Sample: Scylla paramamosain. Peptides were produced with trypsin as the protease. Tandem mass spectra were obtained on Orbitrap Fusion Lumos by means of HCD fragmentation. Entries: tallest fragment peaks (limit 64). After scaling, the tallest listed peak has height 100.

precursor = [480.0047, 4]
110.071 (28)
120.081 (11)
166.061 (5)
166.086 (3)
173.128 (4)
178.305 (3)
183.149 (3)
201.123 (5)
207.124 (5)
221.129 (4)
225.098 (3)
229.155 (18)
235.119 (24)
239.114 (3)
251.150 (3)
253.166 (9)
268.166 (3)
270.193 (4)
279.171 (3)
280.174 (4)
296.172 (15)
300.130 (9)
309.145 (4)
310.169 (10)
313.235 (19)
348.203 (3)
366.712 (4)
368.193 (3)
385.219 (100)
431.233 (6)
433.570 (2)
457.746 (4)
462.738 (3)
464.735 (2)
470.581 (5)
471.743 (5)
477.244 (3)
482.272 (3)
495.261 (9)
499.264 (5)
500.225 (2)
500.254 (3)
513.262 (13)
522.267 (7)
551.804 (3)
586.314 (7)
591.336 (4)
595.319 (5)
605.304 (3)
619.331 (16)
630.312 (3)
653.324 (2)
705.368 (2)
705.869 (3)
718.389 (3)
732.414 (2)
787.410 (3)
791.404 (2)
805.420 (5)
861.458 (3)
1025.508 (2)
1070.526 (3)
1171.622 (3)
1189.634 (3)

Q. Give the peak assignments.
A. y2+ = 229.155, b2+ = 270.193, b3+ = 385.219, b4+ = 482.272, b5+ = 619.331, b5++ = 310.169, b6+ = 732.414, b6++ = 366.712, b7+ = 861.458, b7++ = 431.233, b8++ = 495.261, b9++ = 551.804, b10+ = 1189.634, b10++ = 595.319, b2-NH3+ = 253.166, b3-NH3+ = 368.193, b10-H2O+ = 1171.622, b10-H2O++ = 586.314, b12-H2O++ = 705.368, a5+ = 591.336, LS-CO internal = 173.128, LS internal = 201.123, PH-CO internal = 207.124, SH internal = 225.098, PH internal = 235.119, HT internal = 239.114, HL internal = 251.150, PHL internal = 348.203, PHLE internal = 477.244, HTFN internal = 500.225, PHLEQ internal = 605.304, PHLEQL internal = 718.389, imm H = 110.071, imm F = 120.081, b12-H2O++ M+1 = 705.869

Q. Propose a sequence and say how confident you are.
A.
1) IRDPHLEQLSHTFNPL	confident, 99%

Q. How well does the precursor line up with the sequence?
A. The deviation from the calculated m/z of 480.0049 is -0.4 ppm.